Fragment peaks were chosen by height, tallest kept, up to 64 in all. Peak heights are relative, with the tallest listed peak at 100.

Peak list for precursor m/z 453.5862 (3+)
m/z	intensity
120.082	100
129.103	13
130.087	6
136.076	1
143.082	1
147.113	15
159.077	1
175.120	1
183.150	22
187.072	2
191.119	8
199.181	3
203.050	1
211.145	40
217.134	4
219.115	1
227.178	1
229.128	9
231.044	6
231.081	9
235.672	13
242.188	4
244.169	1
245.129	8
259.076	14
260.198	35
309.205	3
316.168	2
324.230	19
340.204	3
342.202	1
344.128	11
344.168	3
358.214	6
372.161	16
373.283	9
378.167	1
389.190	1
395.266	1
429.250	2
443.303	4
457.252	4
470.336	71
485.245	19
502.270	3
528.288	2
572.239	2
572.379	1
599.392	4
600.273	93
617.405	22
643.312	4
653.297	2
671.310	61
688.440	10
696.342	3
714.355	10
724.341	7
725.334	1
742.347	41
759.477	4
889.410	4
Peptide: M[+15.9949]E[-18.0106]LIDAAFPLLK [probable]
PTMs: oxidation on M1 and dehydration on E2 | Neutral mass: 1357.737 Da | Residues the ladder does not order: M1-E2
Peak labels: 147.113 (y1), 260.198 (y2), 373.283 (y3), 470.336 (y4), 235.672 (y4(2+)), 617.405 (y5), 309.205 (y5(2+)), 688.440 (y6), 759.477 (y7), 259.076 (b2), 372.161 (b3), 485.245 (b4), 600.273 (b5), 671.310 (b6), 742.347 (b7), 889.410 (b8), 129.103 (y1-H2O), 130.087 (y1-NH3), 242.188 (y2-H2O), 653.297 (b6-H2O), 724.341 (b7-H2O), 231.081 (a2), 344.168 (a3), 457.252 (a4), 643.312 (a6), 714.355 (a7), 143.082 (internal AA), 159.077 (internal DA-CO), 183.150 (internal PL-CO), 187.072 (internal DA), 191.119 (internal AF-CO), 199.181 (internal LI-CO), 211.145 (internal PL), 217.134 (internal FP-CO), 219.115 (internal AF), 227.178 (internal LI), 245.129 (internal FP), 316.168 (internal AFP), 324.230 (internal PLL), 342.202 (internal LID), 358.214 (internal FPL), 429.250 (internal AFPL), 120.082 (F immonium)

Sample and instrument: Sample organism: Arabidopsis thaliana. Sample details: strain: Col-0; genotype: wild type; material: seedlings (cotyledons); treatment: none (no lincomycin); time: 6 days after sowing; extract: soluble protein fraction. The protease used was trypsin. The experiment used Q Exactive as its mass spectrometer.